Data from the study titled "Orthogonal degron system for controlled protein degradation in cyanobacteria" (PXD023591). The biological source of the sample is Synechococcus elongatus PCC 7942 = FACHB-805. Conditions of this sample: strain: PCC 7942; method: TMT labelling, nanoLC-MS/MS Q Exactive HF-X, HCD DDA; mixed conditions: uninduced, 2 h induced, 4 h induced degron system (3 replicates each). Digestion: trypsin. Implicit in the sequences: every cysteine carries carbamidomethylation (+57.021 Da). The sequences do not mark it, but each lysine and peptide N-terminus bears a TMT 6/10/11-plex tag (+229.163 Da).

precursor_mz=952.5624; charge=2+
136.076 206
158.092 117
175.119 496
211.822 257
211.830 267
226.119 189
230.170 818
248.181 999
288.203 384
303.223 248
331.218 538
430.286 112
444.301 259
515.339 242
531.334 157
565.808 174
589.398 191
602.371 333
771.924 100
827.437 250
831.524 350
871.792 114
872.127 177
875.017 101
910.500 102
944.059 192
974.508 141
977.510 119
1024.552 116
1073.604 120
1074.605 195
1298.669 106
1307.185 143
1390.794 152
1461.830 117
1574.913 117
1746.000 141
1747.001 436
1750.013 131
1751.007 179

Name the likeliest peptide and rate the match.
TLASLTAADLEGKR [firm]

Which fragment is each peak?
175.119 y1
589.398 y3
831.524 y5
331.218 b1
444.301 b2
515.339 b3
602.371 b4
1073.604 b9
158.092 y1-17
303.223 a1
944.059 prec-17^2
230.170 whole tag

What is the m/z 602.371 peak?
m/z 602.371 is labelled b4, which refers to the first 4 residues (TLAS), charge 1+.

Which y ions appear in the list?
y1, y3 and y5.

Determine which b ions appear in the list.
b1, b2, b3, b4 and b9.